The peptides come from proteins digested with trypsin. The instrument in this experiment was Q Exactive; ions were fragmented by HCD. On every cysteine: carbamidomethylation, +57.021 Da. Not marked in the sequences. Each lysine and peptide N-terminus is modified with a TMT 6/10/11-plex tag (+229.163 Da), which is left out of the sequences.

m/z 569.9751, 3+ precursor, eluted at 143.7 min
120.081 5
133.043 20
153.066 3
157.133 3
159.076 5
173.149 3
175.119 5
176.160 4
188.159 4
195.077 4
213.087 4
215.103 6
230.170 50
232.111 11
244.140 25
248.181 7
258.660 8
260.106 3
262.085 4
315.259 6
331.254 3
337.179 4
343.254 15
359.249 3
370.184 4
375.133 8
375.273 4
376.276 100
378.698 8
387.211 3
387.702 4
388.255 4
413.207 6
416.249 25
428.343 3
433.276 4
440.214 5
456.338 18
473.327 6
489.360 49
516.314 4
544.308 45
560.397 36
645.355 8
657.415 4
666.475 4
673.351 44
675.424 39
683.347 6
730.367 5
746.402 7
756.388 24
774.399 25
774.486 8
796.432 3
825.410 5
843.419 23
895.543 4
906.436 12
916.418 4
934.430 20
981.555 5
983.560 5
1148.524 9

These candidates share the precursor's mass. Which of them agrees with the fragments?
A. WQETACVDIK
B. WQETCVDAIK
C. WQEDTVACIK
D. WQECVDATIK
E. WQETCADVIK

Answer: B (WQETCVDAIK). Matches (b and y ions) = 6 for A, 11 for B, 5 for C, 5 for D and 8 for E.

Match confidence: 0.99
Annotation: immonium C(cam) 133.043 | int(VD) 215.103 | tag ion 230.170 | int(CV-CO) 232.111 | int(CV) 260.106 | int(TC) 262.085 | y1-NH3 359.249 | int(CVD) 375.133 | y1 376.276 | a1 388.255 | b1 416.249 | y2 489.360 | a2 516.314 | b2 544.308 | y3 560.397 | a3 645.355 | y4-H2O 657.415 | b3 673.351 | y4 675.424 | a4 746.402 | b4-H2O 756.388 | b4 774.399 | y5 774.486 | a5 906.436 | b5-H2O 916.418 | b5 934.430 | b7 1148.524